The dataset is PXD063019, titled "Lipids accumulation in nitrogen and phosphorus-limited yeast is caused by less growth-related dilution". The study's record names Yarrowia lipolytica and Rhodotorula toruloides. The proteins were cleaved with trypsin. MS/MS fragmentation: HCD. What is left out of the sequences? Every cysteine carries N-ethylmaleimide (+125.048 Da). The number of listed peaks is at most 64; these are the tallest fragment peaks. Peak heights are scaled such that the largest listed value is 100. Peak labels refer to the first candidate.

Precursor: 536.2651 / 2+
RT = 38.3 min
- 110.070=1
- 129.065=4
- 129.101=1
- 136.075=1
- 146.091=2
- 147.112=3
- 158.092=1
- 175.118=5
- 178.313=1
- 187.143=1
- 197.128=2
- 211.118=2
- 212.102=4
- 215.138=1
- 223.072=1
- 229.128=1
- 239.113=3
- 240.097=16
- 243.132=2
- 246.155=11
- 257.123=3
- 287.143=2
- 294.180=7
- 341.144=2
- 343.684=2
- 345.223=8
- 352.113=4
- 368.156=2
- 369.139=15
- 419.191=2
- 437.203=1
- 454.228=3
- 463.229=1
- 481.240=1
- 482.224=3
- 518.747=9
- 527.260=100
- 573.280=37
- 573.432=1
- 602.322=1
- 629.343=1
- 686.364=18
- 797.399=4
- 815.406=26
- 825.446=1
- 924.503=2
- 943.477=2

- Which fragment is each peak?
  527.260 -> prec-H2O 2+; 573.280 -> y4; 815.406 -> y6; 686.364 -> y5; 240.097 -> b2-NH3; 369.139 -> b3-NH3; 246.155 -> y2; 345.223 -> y3; 175.118 -> y1; 797.399 -> y6-H2O; 239.113 -> b2-H2O; 482.224 -> b4-NH3; 257.123 -> b2; 243.132 -> int(EI); 343.684 -> y5 2+; 287.143 -> y4 2+; 368.156 -> b3-H2O; 463.229 -> y7-H2O 2+; 229.128 -> a2; 158.092 -> y1-NH3; 481.240 -> b4-H2O; 215.138 -> int(EI-CO)

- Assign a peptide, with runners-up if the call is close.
  QQEICVAR
Confidence in the match: 99%

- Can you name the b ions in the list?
  b2.

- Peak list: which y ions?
  y1, y2, y3, y4, y5 and y6.

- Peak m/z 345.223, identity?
  It is y3 at m/z 345.223: the last 3 residues (VAR), charge 1+.

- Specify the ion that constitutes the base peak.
  m/z 527.260 is prec-H2O 2+: the whole peptide after loss of water.